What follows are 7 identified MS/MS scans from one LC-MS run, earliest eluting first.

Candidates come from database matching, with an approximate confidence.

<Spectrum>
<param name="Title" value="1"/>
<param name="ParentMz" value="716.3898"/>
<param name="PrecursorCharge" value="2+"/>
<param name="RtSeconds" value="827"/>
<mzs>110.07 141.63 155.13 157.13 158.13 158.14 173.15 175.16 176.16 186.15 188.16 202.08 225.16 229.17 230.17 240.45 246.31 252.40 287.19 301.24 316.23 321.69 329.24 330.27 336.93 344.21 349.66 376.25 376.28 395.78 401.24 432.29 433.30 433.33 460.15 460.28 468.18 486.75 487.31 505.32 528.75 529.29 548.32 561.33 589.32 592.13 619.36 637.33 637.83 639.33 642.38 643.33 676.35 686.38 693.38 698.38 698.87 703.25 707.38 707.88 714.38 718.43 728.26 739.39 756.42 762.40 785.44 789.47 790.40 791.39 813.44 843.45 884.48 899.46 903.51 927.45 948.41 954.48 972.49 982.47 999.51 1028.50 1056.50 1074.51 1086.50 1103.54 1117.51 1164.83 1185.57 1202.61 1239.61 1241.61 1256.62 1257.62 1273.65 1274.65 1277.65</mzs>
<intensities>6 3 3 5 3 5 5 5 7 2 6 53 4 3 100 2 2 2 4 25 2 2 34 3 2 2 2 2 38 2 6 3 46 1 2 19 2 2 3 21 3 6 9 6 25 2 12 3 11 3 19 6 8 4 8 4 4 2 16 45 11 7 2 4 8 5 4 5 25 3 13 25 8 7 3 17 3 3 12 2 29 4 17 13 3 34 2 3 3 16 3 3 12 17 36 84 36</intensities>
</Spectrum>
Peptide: (tmt)-VMESNHEK(tmt)
How sure: 99%
Mods: a TMT 6/10/11-plex tag on the N-terminus and a TMT 6/10/11-plex tag on K8
Backbone bonds with an ion: 7 of 7
Measured neutral mass: 1430.765 Da
Annotation: 110.07 imm H; 230.17 cleaved tag; 301.24 a(1)+; 329.24 b(1)+; 376.28 y(1)+; 432.29 a(2)+; 460.28 b(2)+; 468.18 internal-ESNH; 486.75 y(6)++; 487.31 y(2)-H2O+; 505.32 y(2)+; 528.75 b(7)++; 561.33 a(3)+; 589.32 b(3)+; 642.38 y(3)+; 676.35 b(4)+; 707.38 parent-H2O++; 739.39 y(4)-NH3+; 756.42 y(4)+; 762.40 a(5)+; 790.40 b(5)+; 843.45 y(5)+; 899.46 a(6)+; 927.45 b(6)+; 954.48 y(6)-H2O+; 972.49 y(6)+; 1028.50 a(7)+; 1056.50 b(7)+; 1086.50 y(7)-NH3+; 1103.54 y(7)+

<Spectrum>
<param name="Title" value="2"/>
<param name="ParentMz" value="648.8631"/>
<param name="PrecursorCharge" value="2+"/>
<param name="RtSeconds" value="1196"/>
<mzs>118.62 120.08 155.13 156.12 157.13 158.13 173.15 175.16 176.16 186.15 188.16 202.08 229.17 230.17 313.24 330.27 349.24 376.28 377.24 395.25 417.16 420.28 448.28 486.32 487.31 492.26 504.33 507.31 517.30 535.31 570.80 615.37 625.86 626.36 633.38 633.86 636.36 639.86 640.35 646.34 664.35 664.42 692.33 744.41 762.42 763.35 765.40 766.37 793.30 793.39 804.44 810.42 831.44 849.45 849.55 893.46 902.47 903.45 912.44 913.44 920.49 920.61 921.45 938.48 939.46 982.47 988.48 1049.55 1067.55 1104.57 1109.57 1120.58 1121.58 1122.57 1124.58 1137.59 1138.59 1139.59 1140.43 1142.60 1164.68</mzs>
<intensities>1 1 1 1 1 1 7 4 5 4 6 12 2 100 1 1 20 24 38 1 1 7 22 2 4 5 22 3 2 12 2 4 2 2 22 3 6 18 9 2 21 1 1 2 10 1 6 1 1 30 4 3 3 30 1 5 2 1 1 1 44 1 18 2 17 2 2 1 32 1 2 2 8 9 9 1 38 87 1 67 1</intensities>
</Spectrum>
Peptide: (tmt)-FASEEQK(tmt)
How sure: 99%
Mods: a TMT 6/10/11-plex tag on the N-terminus and a TMT 6/10/11-plex tag on K7
Backbone bonds with an ion: 6 of 6
Measured neutral mass: 1295.712 Da
Annotation: 120.08 imm F; 230.17 cleaved tag; 349.24 a(1)+; 376.28 y(1)+; 377.24 b(1)+; 417.16 internal-ASEE; 420.28 a(2)+; 448.28 b(2)+; 486.32 y(2)-H2O+; 487.31 y(2)-NH3+; 504.33 y(2)+; 507.31 a(3)+; 517.30 b(3)-H2O+; 535.31 b(3)+; 615.37 y(3)-H2O+; 633.38 y(3)+; 636.36 a(4)+; 639.86 parent-H2O++; 640.35 parent-NH3++; 646.34 b(4)-H2O+; 664.35 b(4)+; 744.41 y(4)-H2O+; 762.42 y(4)+; 765.40 a(5)+; 793.39 b(5)+; 831.44 y(5)-H2O+; 849.45 y(5)+; 893.46 a(6)+; 902.47 y(6)-H2O+; 920.49 y(6)+; 921.45 b(6)+

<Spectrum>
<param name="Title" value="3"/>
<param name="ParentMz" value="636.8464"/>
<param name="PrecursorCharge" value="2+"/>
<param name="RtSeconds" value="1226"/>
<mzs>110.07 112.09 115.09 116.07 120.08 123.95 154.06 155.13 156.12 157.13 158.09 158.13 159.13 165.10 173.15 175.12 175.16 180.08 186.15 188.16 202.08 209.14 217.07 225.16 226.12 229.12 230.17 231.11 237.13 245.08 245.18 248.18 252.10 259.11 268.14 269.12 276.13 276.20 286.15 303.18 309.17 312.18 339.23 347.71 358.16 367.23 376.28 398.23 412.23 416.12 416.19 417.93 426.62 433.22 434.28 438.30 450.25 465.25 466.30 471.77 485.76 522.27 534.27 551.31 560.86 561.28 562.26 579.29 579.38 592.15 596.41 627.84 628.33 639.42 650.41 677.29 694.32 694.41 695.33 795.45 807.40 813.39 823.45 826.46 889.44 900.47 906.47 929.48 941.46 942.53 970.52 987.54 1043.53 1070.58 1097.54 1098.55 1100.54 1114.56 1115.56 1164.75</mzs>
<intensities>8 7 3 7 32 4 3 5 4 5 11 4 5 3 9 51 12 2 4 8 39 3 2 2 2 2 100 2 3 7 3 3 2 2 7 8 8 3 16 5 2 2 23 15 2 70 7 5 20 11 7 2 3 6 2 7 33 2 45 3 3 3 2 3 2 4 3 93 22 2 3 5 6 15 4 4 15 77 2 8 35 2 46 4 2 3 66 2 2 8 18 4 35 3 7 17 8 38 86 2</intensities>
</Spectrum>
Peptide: (tmt)-HVIDEFQR
How sure: 99%
Mods: a TMT 6/10/11-plex tag on the N-terminus
Backbone bonds with an ion: 7 of 7
Measured neutral mass: 1271.678 Da
Annotation: 110.07 imm H; 112.09 imm R-NH3; 120.08 imm F; 158.09 y(1)-NH3+; 175.12 y(1)+; 229.12 internal-ID; 230.17 cleaved tag; 245.08 internal-DE; 276.13 internal-FQ; 286.15 y(2)-NH3+; 303.18 y(2)+; 339.23 a(1)+; 347.71 b(4)++; 358.16 internal-IDE; 367.23 b(1)+; 412.23 b(5)++; 433.22 y(3)-NH3+; 438.30 a(2)+; 450.25 y(3)+; 466.30 b(2)+; 485.76 b(6)++; 561.28 y(4)-H2O+; 562.26 y(4)-NH3+; 579.29 y(4)+; 579.38 b(3)+; 627.84 parent-H2O++; 628.33 parent-NH3++; 677.29 y(5)-NH3+; 694.32 y(5)+; 694.41 b(4)+; 795.45 a(5)+; 807.40 y(6)+; 823.45 b(5)+; 889.44 y(7)-NH3+; 906.47 y(7)+; 970.52 b(6)+

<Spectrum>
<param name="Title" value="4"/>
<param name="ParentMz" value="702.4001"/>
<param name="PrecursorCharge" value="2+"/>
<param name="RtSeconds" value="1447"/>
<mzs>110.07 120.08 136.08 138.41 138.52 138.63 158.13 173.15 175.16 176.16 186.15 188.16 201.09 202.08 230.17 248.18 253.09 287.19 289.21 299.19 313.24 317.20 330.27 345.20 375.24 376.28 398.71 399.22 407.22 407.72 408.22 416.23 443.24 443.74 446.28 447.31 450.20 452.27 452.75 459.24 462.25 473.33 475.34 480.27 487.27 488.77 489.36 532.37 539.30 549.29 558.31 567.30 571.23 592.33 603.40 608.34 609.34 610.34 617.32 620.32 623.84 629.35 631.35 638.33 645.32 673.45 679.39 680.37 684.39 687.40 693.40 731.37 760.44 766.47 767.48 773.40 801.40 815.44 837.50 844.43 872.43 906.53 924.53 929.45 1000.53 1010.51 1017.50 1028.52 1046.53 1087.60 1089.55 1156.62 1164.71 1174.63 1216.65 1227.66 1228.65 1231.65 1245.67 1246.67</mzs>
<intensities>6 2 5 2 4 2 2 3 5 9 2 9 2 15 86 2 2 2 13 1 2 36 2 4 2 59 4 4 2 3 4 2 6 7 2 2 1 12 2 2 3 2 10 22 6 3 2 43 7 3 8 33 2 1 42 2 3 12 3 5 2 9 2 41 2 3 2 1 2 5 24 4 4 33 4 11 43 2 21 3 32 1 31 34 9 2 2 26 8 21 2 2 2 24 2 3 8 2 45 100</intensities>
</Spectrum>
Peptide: (tmt)-SYSAYAGVK(tmt)
How sure: 99%
Mods: a TMT 6/10/11-plex tag on the N-terminus and a TMT 6/10/11-plex tag on K9
Backbone bonds with an ion: 8 of 8
Measured neutral mass: 1402.786 Da
Annotation: 136.08 imm Y; 230.17 cleaved tag; 289.21 a(1)+; 317.20 b(1)+; 376.28 y(1)+; 452.27 a(2)+; 462.25 b(2)-H2O+; 475.34 y(2)+; 480.27 b(2)+; 532.37 y(3)+; 539.30 a(3)+; 549.29 b(3)-H2O+; 567.30 b(3)+; 603.40 y(4)+; 610.34 a(4)+; 620.32 b(4)-H2O+; 638.33 b(4)+; 693.40 parent-H2O++; 766.47 y(5)+; 773.40 a(5)+; 801.40 b(5)+; 837.50 y(6)+; 872.43 b(6)+; 906.53 y(7)-H2O+; 924.53 y(7)+; 929.45 b(7)+; 1000.53 a(8)+; 1010.51 b(8)-H2O+; 1028.52 b(8)+; 1087.60 y(8)+

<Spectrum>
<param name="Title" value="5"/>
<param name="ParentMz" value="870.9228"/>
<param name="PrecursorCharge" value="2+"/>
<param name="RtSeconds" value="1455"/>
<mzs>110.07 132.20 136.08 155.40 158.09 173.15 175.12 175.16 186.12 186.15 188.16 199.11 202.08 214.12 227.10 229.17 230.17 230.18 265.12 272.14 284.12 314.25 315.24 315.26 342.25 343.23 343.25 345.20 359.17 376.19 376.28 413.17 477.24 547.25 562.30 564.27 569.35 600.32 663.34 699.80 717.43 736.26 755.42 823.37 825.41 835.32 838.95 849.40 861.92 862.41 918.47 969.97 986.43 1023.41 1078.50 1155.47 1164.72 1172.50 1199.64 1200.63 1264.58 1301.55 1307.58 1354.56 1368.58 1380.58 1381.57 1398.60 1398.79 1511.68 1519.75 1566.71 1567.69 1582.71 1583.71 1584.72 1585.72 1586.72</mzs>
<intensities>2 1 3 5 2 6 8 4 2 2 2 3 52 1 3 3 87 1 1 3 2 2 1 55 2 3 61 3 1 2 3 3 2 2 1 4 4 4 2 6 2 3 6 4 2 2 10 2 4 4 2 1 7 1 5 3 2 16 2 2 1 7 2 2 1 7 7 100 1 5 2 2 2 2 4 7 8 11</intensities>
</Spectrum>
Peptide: (tmt)-IPEGEYC(cam)VSTSNR
How sure: 99%
Mods: a TMT 6/10/11-plex tag on the N-terminus and carbamidomethylation on C7
Backbone bonds with an ion: 10 of 12
Measured neutral mass: 1739.831 Da
Annotation: 136.08 imm Y; 158.09 y(1)-NH3+; 175.12 y(1)+; 199.11 internal-PE-CO; 227.10 internal-PE; 230.17 cleaved tag; 272.14 y(2)-NH3+; 284.12 internal-PEG; 315.26 a(1)+; 343.25 b(1)+; 359.17 y(3)-NH3+; 376.19 y(3)+; 413.17 internal-PEGE; 477.24 y(4)+; 547.25 y(5)-NH3+; 564.27 y(5)+; 569.35 b(3)+; 663.34 y(6)+; 699.80 y(12)++; 736.26 internal-PEGEYC(cam); 755.42 b(5)+; 823.37 y(7)+; 861.92 parent-H2O++; 862.41 parent-NH3++; 918.47 b(6)+; 986.43 y(8)+; 1078.50 b(7)+; 1155.47 y(10)-NH3+; 1172.50 y(10)+; 1301.55 y(11)+; 1380.58 y(12)-H2O+; 1381.57 y(12)-NH3+; 1398.60 y(12)+; 1566.71 b(12)+

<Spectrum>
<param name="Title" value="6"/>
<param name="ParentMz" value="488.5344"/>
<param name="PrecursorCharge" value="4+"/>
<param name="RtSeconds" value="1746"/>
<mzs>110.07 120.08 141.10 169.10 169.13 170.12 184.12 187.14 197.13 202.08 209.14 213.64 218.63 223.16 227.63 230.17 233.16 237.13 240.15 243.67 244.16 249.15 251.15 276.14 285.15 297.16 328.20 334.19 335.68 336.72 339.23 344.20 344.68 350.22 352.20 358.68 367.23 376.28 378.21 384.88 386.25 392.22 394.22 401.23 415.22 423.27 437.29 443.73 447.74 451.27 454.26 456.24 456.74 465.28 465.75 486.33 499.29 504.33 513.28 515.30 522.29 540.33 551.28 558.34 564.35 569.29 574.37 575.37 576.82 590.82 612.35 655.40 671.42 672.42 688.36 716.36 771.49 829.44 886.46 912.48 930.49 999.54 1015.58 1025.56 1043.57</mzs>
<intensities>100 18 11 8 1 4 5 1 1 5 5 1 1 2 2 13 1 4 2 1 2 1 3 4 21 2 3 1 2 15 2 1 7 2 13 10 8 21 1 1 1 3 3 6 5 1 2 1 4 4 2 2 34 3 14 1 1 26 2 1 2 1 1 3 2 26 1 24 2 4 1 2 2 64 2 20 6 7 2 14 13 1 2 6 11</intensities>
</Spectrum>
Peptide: (tmt)-HSDFITLHVPAQK(tmt)
How sure: 90%
Next best: (tmt)-HSDFITIHVPAQK(tmt) (10%)
Mass alone cannot separate the I and L versions.
Mods: a TMT 6/10/11-plex tag on the N-terminus and a TMT 6/10/11-plex tag on K13
Backbone bonds with an ion: 12 of 12
Measured neutral mass: 1950.108 Da
Annotation (first sequence): 110.07 imm H; 120.08 imm F; 141.10 internal-PA-CO; 169.10 internal-PA; 169.13 internal-VP-CO; 184.12 b(1)++; 197.13 internal-VP; 209.14 internal-HV-CO; 218.63 b(2)-H2O++; 223.16 internal-LH-CO; 227.63 b(2)++; 230.17 cleaved tag; 237.13 internal-HV; 244.16 y(2)-NH3++; 251.15 internal-LH; 276.14 b(3)-H2O++; 285.15 b(3)++; 297.16 internal-PAQ; 328.20 y(4)-NH3++; 334.19 internal-HVP; 336.72 y(4)++; 339.23 a(1)+; 350.22 internal-LHV; 352.20 internal-TLH; 358.68 b(4)++; 367.23 b(1)+; 376.28 y(1)+; 386.25 y(5)++; 394.22 b(8)+++; 415.22 b(5)++; 451.27 internal-TLHV; 454.26 b(2)+; 456.74 b(6)-H2O++; 465.28 internal-ITLH; 465.75 b(6)++; 486.33 y(2)-H2O+; 504.33 y(2)+; 513.28 b(7)-H2O++; 522.29 b(7)++; 551.28 b(3)-H2O+; 558.34 y(3)-NH3+; 569.29 b(3)+; 575.37 y(3)+; 590.82 b(8)++; 655.40 y(4)-NH3+; 672.42 y(4)+; 688.36 a(4)+; 716.36 b(4)+; 771.49 y(5)+; 829.44 b(5)+; 912.48 b(6)-H2O+; 930.49 b(6)+; 1015.58 a(7)+; 1025.56 b(7)-H2O+; 1043.57 b(7)+

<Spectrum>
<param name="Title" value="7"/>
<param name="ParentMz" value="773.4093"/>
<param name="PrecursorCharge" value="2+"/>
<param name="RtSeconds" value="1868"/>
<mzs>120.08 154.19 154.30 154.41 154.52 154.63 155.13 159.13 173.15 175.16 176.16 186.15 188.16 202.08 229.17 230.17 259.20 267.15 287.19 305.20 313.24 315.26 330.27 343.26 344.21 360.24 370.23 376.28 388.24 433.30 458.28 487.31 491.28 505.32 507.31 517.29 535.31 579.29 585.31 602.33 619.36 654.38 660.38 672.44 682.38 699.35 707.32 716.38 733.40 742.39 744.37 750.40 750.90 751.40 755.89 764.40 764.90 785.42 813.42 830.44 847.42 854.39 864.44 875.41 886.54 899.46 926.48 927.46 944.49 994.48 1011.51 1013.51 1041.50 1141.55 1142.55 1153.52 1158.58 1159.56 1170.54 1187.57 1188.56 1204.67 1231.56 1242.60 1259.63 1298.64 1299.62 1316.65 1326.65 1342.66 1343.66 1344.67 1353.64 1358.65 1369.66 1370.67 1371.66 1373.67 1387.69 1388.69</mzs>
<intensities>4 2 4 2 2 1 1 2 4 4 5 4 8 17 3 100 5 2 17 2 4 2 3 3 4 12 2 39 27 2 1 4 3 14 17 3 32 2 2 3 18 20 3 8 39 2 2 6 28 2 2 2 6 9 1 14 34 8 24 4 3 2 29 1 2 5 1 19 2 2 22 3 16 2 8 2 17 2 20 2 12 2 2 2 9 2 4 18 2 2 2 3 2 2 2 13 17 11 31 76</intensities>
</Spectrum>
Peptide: (tmt)-GTFFMNNEK(tmt)
How sure: 99%
Mods: a TMT 6/10/11-plex tag on the N-terminus and a TMT 6/10/11-plex tag on K9
Backbone bonds with an ion: 8 of 8
Measured neutral mass: 1544.804 Da
Annotation: 120.08 imm F; 230.17 cleaved tag; 259.20 a(1)+; 287.19 b(1)+; 360.24 a(2)+; 370.23 b(2)-H2O+; 376.28 y(1)+; 388.24 b(2)+; 487.31 y(2)-H2O+; 505.32 y(2)+; 507.31 a(3)+; 517.29 b(3)-H2O+; 535.31 b(3)+; 602.33 y(3)-NH3+; 619.36 y(3)+; 654.38 a(4)+; 682.38 b(4)+; 716.38 y(4)-NH3+; 733.40 y(4)+; 764.40 parent-H2O++; 764.90 parent-NH3++; 785.42 a(5)+; 813.42 b(5)+; 847.42 y(5)-NH3+; 864.44 y(5)+; 899.46 a(6)+; 927.46 b(6)+; 994.48 y(6)-NH3+; 1011.51 y(6)+; 1013.51 a(7)+; 1041.50 b(7)+; 1141.55 y(7)-NH3+; 1142.55 a(8)+; 1153.52 b(8)-NH3+; 1158.58 y(7)+; 1170.54 b(8)+; 1242.60 y(8)-NH3+; 1259.63 y(8)+

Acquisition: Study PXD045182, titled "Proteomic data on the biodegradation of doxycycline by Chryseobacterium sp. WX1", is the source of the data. Material from Chryseobacterium sp. P567 was analysed. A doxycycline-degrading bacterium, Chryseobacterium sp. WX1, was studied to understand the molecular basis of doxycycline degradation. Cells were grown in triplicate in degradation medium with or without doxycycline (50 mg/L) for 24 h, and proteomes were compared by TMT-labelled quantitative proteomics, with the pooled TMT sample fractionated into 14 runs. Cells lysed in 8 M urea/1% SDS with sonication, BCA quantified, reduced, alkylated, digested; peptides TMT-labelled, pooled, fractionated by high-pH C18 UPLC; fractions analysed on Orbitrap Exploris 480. Sample conditions: strain: WX1; material: cells; time: 24 h; medium: doxycycline degradation medium. The protease used was trypsin. Instrument used: Orbitrap Exploris 480. Fragmentation used: HCD.